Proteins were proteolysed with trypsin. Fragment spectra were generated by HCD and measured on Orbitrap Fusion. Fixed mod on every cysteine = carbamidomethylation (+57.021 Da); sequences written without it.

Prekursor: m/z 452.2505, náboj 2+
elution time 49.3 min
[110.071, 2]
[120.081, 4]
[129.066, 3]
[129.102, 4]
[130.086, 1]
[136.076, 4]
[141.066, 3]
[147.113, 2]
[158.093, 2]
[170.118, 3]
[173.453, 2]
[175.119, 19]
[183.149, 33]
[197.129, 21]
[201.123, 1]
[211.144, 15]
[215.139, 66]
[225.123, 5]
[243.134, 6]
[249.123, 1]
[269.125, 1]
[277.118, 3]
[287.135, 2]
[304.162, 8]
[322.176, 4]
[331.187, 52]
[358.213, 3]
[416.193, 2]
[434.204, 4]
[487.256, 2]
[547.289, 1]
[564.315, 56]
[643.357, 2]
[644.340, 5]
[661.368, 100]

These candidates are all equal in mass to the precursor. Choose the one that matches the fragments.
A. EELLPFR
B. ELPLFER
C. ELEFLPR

The answer is B. The b and y ion matches total 1 for A, 6 for B and 4 for C.

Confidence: fairly high, 95%
Assignments:
120.081: imm F
158.093: y1-NH3
175.119: y1
183.149: int(LP-CO)
211.144: int(LP)
215.139: a2
225.123: b2-H2O
243.134: b2
249.123: int(FE-CO)
277.118: int(FE)
287.135: y2-NH3
304.162: y2
322.176: b3-H2O
331.187: y5²⁺
358.213: int(PLF)
434.204: y3-NH3
487.256: int(PLFE)
547.289: y4-NH3
564.315: y4
643.357: y5-H2O
644.340: y5-NH3
661.368: y5